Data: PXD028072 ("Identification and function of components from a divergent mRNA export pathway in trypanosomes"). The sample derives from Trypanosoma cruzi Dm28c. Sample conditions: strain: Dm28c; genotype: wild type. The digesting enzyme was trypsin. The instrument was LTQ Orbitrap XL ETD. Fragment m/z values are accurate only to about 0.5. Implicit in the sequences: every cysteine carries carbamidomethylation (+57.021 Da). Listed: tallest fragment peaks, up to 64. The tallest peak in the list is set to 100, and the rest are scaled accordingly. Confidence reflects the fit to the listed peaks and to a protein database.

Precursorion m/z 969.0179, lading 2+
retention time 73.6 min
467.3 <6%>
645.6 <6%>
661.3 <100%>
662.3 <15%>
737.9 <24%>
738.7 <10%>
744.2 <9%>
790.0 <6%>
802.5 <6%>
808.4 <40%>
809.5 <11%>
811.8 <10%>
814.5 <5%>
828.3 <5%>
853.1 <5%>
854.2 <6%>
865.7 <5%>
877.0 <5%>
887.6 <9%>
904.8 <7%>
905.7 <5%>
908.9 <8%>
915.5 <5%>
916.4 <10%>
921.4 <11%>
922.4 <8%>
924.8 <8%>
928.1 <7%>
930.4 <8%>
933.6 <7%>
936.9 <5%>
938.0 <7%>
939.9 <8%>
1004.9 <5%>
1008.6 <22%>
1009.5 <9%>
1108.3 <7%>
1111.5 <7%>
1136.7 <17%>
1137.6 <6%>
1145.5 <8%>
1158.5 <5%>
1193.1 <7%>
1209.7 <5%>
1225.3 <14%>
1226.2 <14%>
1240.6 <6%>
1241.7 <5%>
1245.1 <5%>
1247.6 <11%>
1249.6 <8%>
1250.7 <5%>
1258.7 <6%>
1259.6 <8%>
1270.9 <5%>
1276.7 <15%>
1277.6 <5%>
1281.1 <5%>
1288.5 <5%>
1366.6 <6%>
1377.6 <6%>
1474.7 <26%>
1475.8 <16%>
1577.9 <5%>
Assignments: 661.3 = y6; 808.4 = y7; 921.4 = y8; 1008.6 = y9; 1136.7 = y10; 1249.6 = y11; 1377.6 = y12; 1474.7 = y13; 737.9 = y13^2+; 811.8 = y14^2+; 1276.7 = b11; 1577.9 = b14; 1111.5 = b10-H2O; 1258.7 = b11-H2O; 1259.6 = b11-NH3; 662.3 = y6 isotope; 809.5 = y7 isotope; 922.4 = y8 isotope; 1009.5 = y9 isotope; 1137.6 = y10 isotope; 1250.7 = y11 isotope; 1277.6 = b11 isotope; 1475.8 = y13 isotope
Suggested sequence: ITTFPQLQSLFPGFNAR [0.99]
Modified residues: none
Formula: C91H137N23O24
Theoretical neutral mass: 1936.0207 Da
Mass error: +0.3 ppm
Bonds covered: 10 of 16
Source protein: Uncharacterized protein (TCDM_02479, V5B695)
Species: Trypanosoma cruzi
Residues whose order the peaks leave open: I1-T3, P12-F14, N15-R17